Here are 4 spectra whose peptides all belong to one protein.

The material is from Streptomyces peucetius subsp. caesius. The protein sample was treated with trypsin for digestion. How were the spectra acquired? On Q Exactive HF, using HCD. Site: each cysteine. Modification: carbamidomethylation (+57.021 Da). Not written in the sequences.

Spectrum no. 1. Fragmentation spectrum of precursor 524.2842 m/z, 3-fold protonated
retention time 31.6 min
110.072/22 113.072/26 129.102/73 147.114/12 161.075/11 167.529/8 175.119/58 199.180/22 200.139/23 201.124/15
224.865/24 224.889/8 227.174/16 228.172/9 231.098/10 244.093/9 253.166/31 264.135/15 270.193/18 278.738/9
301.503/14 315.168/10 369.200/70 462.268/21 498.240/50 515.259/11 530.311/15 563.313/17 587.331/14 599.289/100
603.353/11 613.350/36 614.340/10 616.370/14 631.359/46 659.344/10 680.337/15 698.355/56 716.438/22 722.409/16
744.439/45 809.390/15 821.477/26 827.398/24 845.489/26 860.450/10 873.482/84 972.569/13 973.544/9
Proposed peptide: IRPYTLEVTEGHR
Assignment confidence: high
Lower-ranked matches: none in contention
Labelled peaks:
* 110.072 = immonium H
* 175.119 = y1+
* 201.124 = int(VT)
* 231.098 = int(TE)
* 253.166 = b2-NH3+
* 270.193 = b2+
* 369.200 = y3+
* 498.240 = y4+
* 530.311 = b4+
* 599.289 = y5+
* 613.350 = b5-H2O+
* 614.340 = b5-NH3+
* 631.359 = b5+
* 680.337 = y6-H2O+
* 698.355 = y6+
* 744.439 = b6+
* 809.390 = y7-H2O+
* 827.398 = y7+
* 845.489 = a7+
* 873.482 = b7+
* 972.569 = b8+

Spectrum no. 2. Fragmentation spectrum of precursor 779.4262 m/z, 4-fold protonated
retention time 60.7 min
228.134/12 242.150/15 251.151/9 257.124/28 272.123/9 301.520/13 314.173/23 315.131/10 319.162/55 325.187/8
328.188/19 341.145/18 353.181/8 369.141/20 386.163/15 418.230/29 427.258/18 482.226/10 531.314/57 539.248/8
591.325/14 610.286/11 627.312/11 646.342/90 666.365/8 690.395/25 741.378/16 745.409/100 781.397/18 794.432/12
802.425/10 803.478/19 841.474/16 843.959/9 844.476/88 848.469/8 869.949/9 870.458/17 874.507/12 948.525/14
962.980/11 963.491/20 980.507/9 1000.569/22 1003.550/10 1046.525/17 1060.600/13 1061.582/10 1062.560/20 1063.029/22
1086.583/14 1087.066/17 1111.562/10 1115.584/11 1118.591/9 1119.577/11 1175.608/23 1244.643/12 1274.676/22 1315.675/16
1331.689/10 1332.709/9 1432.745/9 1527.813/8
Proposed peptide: ANAELGALTGVPKDHIVIAEDGVVVDLVDGK
Assignment confidence: high
Lower-ranked matches: none in contention
Labelled peaks:
* 242.150 = int(LGA)
* 251.151 = int(HI)
* 257.124 = b3+
* 272.123 = int(DGV)
* 314.173 = int(AEL)
* 315.131 = int(NAE)
* 319.162 = y3+
* 328.188 = int(VDL)
* 369.141 = b4-NH3+
* 386.163 = b4+
* 418.230 = y4+
* 427.258 = int(VVDL)
* 482.226 = b5-NH3+
* 531.314 = y5+
* 539.248 = b6-NH3+
* 591.325 = int(PKDHI)
* 610.286 = b7-NH3+
* 627.312 = b7+
* 646.342 = y6+
* 690.395 = int(PKDHIV)
* 745.409 = y7+
* 794.432 = b16++
* 843.959 = b17++
* 844.476 = y8+
* 980.507 = b11-NH3+
* 1000.569 = y10+
* 1086.583 = b22++
* 1115.584 = y11+
* 1244.643 = y12+
* 1315.675 = y13+
* 1527.813 = y15+

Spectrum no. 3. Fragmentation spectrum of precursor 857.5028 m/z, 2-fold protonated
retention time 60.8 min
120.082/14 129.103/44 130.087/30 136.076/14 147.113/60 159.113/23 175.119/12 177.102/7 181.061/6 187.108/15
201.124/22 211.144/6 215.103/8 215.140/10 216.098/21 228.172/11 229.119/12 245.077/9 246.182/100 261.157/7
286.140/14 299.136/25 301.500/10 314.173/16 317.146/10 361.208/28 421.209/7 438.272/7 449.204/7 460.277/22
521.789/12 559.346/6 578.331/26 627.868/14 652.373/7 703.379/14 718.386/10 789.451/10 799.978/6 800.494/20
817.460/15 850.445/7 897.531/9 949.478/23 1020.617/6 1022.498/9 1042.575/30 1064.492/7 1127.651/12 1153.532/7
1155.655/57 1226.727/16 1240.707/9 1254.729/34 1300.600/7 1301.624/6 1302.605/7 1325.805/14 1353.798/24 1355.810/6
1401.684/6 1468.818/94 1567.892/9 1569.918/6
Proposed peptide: DLGYLRVPAGLVVDVK
Assignment confidence: high
Lower-ranked matches: none in contention
Labelled peaks:
* 129.103 = y1-H2O+
* 130.087 = y1-NH3+
* 136.076 = immonium Y
* 147.113 = y1+
* 187.108 = int(VD-CO)
* 201.124 = a2+
* 215.103 = int(VD)
* 228.172 = y2-H2O+
* 229.119 = b2+
* 246.182 = y2+
* 286.140 = b3+
* 314.173 = int(VVD)
* 361.208 = y3+
* 421.209 = a4+
* 438.272 = int(PAGLV)
* 449.204 = b4+
* 460.277 = y4+
* 521.789 = b10++
* 559.346 = y5+
* 578.331 = b11++
* 627.868 = b12++
* 718.386 = b6+
* 800.494 = y8+
* 817.460 = b7+
* 1042.575 = b10+
* 1155.655 = b11+
* 1226.727 = a12+
* 1254.729 = b12+
* 1325.805 = a13+
* 1353.798 = b13+
* 1468.818 = b14+
* 1567.892 = b15+

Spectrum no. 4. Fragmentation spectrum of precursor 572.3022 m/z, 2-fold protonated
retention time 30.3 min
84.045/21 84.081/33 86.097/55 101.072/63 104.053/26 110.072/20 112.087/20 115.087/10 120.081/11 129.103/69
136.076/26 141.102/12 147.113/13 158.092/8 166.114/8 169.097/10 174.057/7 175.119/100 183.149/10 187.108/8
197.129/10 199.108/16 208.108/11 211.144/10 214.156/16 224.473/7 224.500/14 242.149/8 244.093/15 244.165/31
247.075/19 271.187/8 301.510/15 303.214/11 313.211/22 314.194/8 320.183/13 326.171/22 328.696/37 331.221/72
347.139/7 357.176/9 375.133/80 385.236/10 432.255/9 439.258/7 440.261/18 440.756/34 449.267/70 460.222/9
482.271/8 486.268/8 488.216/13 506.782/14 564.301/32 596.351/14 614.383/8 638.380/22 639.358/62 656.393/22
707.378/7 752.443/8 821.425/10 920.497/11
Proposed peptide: MDQLPLDRR
Assignment confidence: high
Lower-ranked matches: none in contention
Labelled peaks:
* 84.045 = immonium Q-NH3
* 86.097 = immonium L/I
* 101.072 = immonium Q
* 104.053 = immonium M
* 112.087 = immonium R-NH3
* 158.092 = y1-NH3+
* 175.119 = y1+
* 183.149 = int(LP-CO)
* 211.144 = int(LP)
* 214.156 = int(QL-CO)
* 242.149 = int(QL)
* 244.093 = int(DQ)
* 247.075 = b2+
* 313.211 = y2-H2O+
* 314.194 = y2-NH3+
* 320.183 = y5-NH3++
* 326.171 = int(PLD)
* 328.696 = y5++
* 331.221 = y2+
* 347.139 = a3+
* 357.176 = int(DQL)
* 375.133 = b3+
* 385.236 = y6++
* 439.258 = int(LPLD)
* 440.261 = y7-H2O++
* 440.756 = y7-NH3++
* 449.267 = y7++
* 460.222 = a4+
* 482.271 = int(PLDR)
* 488.216 = b4+
* 506.782 = y8++
* 638.380 = y5-H2O+
* 639.358 = y5-NH3+
* 752.443 = y6-NH3+

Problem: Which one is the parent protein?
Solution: Ribonuclease J (rnj, A0ABY6IG02).

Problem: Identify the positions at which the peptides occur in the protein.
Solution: IRPYTLEVTEGHR (124-136), MDQLPLDRR (176-184), DLGYLRVPAGLVVDVK (278-293), ANAELGALTGVPKDHIVIAEDGVVVDLVDGK (407-437).

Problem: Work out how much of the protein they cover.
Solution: 69 out of 561 residues (12%).